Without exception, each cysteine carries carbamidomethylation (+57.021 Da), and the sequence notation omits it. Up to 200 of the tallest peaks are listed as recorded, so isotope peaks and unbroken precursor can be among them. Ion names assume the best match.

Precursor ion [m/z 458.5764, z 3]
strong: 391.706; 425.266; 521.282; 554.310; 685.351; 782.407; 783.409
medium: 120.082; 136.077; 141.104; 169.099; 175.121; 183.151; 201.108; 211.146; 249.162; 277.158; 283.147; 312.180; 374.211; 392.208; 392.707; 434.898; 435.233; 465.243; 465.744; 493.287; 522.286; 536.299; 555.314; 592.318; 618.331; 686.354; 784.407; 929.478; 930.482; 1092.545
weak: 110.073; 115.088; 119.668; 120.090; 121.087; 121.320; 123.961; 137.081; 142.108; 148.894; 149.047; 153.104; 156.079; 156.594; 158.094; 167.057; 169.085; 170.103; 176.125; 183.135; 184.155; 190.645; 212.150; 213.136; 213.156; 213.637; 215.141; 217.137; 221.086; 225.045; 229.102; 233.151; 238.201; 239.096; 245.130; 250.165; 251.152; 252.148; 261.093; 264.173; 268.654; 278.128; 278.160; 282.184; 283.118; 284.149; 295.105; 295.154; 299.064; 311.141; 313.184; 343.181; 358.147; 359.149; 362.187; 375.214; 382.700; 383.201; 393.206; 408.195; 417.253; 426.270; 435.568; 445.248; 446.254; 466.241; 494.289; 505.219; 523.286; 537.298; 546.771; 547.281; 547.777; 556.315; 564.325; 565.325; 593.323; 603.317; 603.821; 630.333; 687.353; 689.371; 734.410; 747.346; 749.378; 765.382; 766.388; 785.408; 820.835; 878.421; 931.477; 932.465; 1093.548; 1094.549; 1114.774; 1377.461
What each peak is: y(1) +R (175.121), y(2) +H (312.180), y(2)++ (156.594), y(3) +L (425.266), y(3)++ (213.136), y(4) +E (554.310), y(5) +M (685.351), y(5)++ (343.181), y(6) +P (782.407), y(6)++ (391.706), y(7) +F (929.478), y(7)++ (465.243), y(8) +Y (1092.545), y(8)++ (546.771), y(9)++ +L (603.317), y(10)+++ +P (434.898), b(2) +AP (169.099), b(3) +L (282.184), b(4) +Y (445.248), b(5) +F (592.318), b(6) +P (689.371), y(1)-NH3 (158.094), y(2)-NH3 (295.154), y(4)-H2O (536.299), y(4)-H2O++ (268.654), y(6)-NH3 (765.382), y(6)-H2O++ (382.700), b(3)-H2O (264.173), a(2) (141.104), a(4) (417.253), a(5) (564.325), internal-PL-CO (183.151), internal-PM-CO (201.108), internal-PL (211.146), internal-FP-CO (217.137), internal-PM (229.102), internal-FP (245.130), internal-LY-CO (249.162), internal-LH (251.152), internal-ME (261.093), internal-LY (277.158), internal-YF-CO (283.147), internal-YF (311.141), internal-PME (358.147), internal-PLY (374.211), internal-YFP (408.195), internal-FPME (505.219), internal-PLYF (521.282), internal-PLYFP (618.331), internal-PLYFPM (749.378), imm H (110.073), imm F (120.082), imm Y (136.077), imm F M+1 (121.087), imm Y M+1 (137.081), a(2) M+1 (142.108), b(2) M+1 (170.103), y(1) M+1 (176.125), internal-PL-CO M+1 (184.155), internal-PL M+1 (212.150), y(3)++ M+1 (213.637), internal-LY-CO M+1 (250.165), internal-LY M+1 (278.160), internal-YF-CO M+1 (284.149), y(2) M+1 (313.184), internal-PME M+1 (359.149), internal-PLY M+1 (375.214), y(6)-H2O++ M+1 (383.201), y(6)++ M+1 (392.208), y(6)++ M+2 (392.707), y(6)++ M+3 (393.206), y(3) M+1 (426.270), y(10)+++ M+1 (435.233), y(10)+++ M+2 (435.568), b(4) M+1 (446.254), y(7)++ M+1 (465.744), internal-PLYF M+1 (522.286), internal-PLYF M+2 (523.286), y(4)-H2O M+1 (537.298), y(4) M+1 (555.314), y(4) M+2 (556.315), a(5) M+1 (565.325), b(5) M+1 (593.323), y(9)++ M+1 (603.821), y(5) M+1 (686.354), y(5) M+2 (687.353), y(6)-NH3 M+1 (766.388), y(6) M+1 (783.409), y(6) M+2 (784.407), y(6) M+3 (785.408), y(7) M+1 (930.482), y(8) M+1 (1093.548), y(8) M+2 (1094.549)
Possible peptides:
1. APLYFPMELHR (prob. 0.99)
PTMs: none; Monoisotopic mass: 1372.6962 Da; Precursor error: +8.1 ppm; Share of listed intensity explained: 93%; Backbone bonds with an ion: 10 of 10; Organism: Homo sapiens; Observed mass: 1372.707 Da; Residues whose order the peaks leave open: none

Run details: Sampled organism(s): Homo sapiens. Fragmentation: HCD.